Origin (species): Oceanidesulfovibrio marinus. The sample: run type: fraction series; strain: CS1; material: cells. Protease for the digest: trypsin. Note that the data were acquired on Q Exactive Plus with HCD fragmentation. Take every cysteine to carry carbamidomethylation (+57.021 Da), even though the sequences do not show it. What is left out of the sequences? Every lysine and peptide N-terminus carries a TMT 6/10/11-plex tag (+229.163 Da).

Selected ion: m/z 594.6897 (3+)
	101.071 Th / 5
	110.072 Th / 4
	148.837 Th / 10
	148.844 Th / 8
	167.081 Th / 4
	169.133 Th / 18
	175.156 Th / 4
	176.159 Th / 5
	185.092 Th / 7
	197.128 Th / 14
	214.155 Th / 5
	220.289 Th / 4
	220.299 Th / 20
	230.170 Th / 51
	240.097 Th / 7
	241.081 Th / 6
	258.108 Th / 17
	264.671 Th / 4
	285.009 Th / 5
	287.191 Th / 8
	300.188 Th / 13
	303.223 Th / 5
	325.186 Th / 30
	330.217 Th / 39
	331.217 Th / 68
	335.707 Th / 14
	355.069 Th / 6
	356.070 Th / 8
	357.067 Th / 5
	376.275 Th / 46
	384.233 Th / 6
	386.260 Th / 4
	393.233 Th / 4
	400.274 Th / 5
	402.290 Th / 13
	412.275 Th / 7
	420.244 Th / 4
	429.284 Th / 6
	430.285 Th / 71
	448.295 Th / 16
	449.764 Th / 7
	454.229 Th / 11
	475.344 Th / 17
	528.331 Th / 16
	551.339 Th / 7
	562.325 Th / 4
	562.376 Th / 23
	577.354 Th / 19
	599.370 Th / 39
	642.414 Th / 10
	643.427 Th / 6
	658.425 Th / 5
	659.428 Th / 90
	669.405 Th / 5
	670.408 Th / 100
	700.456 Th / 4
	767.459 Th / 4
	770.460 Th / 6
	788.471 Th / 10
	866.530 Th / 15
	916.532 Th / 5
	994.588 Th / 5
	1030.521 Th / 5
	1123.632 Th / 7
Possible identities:
- GLQAAPVQEPSVK: 99%
Modified residues: only the fixed ones
Chemical formula: C74[13C]8H138N18[15N]2O23
Precursor mass error: +1.1 ppm
Share of listed intensity explained: 62%
Bond coverage: 12 of 12
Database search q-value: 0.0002
From protein: TVP38/TMEM64 family membrane protein (DQK91_10565, A0A6P1ZGA2)
Residues: 229-241
Taxon: Oceanidesulfovibrio marinus
Neutral mass: 1781.047 Da
Interpreted peaks: 101.07 [Q immonium] | 167.08 [internal PS-H2O] | 169.13 [internal PV-CO] | 185.09 [internal PS] | 197.13 [internal PV] | 230.17 [cleaved tag] | 240.10 [internal QE-H2O] | 258.11 [internal QE] | 287.19 [b1] | 325.19 [internal PVQ] | 330.22 [y4²⁺] | 376.28 [y1] | 400.27 [b2] | 449.76 [y6-H2O²⁺] | 454.23 [internal PVQE] | 475.34 [y2] | 528.33 [b3] | 562.38 [y3] | 599.37 [b4] | 642.41 [a5] | 659.43 [y4] | 670.41 [b5] | 767.46 [b6] | 770.46 [y5-H2O] | 788.47 [y5] | 866.53 [b7] | 916.53 [y6] | 994.59 [b8] | 1123.63 [b9]